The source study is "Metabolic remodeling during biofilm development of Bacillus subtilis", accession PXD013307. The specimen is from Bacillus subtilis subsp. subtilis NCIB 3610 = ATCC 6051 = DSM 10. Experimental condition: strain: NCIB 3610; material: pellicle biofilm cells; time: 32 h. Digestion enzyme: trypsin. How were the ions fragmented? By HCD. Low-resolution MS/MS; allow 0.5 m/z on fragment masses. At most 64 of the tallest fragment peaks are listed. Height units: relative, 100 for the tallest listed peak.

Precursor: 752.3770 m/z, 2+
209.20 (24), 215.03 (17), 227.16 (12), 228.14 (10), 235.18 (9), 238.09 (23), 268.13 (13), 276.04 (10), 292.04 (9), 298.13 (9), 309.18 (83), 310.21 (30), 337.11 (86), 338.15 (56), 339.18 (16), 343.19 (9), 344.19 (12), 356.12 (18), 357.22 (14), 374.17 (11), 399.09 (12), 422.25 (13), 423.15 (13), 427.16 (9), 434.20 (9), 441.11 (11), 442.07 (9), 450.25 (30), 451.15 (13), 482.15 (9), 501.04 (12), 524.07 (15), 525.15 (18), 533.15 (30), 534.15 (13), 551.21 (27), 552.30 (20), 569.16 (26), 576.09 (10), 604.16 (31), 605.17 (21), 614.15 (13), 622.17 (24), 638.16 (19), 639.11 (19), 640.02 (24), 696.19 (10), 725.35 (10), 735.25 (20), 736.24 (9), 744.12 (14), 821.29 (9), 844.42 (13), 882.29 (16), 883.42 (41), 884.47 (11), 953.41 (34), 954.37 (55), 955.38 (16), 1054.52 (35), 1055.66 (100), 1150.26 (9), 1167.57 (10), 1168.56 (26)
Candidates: {"[Gln->pyro-Glu]-QPGALTAMLNWYR": 0.99}
Modified residues: cyclisation to pyroglutamate on the N-terminus
Calculated mass: 1502.7340 Da
Intensity explained: 36%
Bond coverage: 8 of 12
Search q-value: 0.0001
Protein match: AB hydrolase superfamily protein YfhM (yfhM, O31581)
Species: Bacillus subtilis
Precursor neutral mass: 1502.739 Da
What each peak is: b4 (337.11), y2 (338.15), y8 (1054.52), y7 (953.41), b6-H2O (533.15), b5 (450.25), b6 (551.21), b7 (622.17), b2 (209.20), a3 (238.09), b8-H2O (735.25), y4 (638.16), y6 (882.29), y3 (524.07), a5 (422.25), b6-H2O isotope (534.15), a8 (725.35), y9 (1167.57), b8-H2O isotope (736.24)